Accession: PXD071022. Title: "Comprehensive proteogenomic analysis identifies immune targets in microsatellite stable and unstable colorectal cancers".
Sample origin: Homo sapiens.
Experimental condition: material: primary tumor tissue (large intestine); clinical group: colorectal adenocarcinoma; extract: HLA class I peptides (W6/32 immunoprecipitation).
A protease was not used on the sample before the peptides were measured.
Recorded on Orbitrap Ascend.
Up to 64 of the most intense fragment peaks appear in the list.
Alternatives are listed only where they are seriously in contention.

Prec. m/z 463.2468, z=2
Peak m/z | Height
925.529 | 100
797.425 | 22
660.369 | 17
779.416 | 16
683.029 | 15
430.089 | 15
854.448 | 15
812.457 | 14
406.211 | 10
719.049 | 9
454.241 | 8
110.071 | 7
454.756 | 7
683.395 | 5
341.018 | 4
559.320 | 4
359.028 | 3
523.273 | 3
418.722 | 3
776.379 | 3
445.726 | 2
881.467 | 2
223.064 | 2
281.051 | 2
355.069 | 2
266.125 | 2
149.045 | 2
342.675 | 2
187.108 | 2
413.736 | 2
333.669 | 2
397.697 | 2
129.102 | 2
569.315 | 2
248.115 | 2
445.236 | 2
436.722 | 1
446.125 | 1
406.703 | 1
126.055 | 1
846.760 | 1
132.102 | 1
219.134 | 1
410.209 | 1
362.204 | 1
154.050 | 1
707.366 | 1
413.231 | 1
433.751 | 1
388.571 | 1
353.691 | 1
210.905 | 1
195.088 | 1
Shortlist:
1. AGHTRPSSL: 99%
Modifications: none
Formula: C38H64N14O13
Theoretical neutral mass: 924.4777 Da
Matched intensity: 32%
Cleavages seen: 7 of 8
Protein match: Microtubule-associated serine/threonine-protein kinase 3 (MAST3, O60307)
Protein positions: 1153-1161
Organism: Homo sapiens
Labelled peaks: immonium H (110.071), y1 (132.102), y2 (219.134), b3-H2O (248.115), b3 (266.125), b8²⁺ (397.697), y8-H2O²⁺ (418.722), prec-H2O²⁺ (454.241), b5 (523.273), y5 (559.320), y6 (660.369), b7 (707.366), b8-H2O (776.379), y7-H2O (779.416), y7 (797.425), y8 (854.448)